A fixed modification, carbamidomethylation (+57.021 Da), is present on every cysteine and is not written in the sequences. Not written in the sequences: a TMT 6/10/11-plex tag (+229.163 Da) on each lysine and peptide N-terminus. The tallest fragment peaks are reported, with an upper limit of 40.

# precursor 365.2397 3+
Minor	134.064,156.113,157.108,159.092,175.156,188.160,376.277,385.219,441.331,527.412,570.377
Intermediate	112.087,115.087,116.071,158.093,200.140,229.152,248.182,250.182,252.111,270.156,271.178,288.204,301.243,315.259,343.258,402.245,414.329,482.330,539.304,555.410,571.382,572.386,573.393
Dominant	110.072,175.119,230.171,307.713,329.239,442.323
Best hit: VLLHNLR (near certain)
Theoretical neutral mass: 1092.6971 Da
Bond coverage: 6 of 6
Protein: Vitellogenin domain-containing protein (APOB, A0ABI7X5H2)
Peak labels: 110.072 -> Imm-H; 112.087 -> Imm-R-NH3; 157.108 -> y1-H2O+; 158.093 -> y1-NH3+; 175.119 -> y1+; 230.171 -> whole tag; 252.111 -> int(HN); 270.156 -> y4++; 271.178 -> y2-NH3+; 288.204 -> y2+; 301.243 -> a1+; 329.239 -> b1+; 385.219 -> y3-NH3+; 402.245 -> y3+; 414.329 -> a2+; 442.323 -> b2+; 527.412 -> a3+; 539.304 -> y4+; 555.410 -> b3+

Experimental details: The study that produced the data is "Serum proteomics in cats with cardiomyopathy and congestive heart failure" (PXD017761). The sample analysed here came from Felis catus. Sample conditions: material: serum. The digesting enzyme was trypsin. Spectra were acquired on Q Exactive.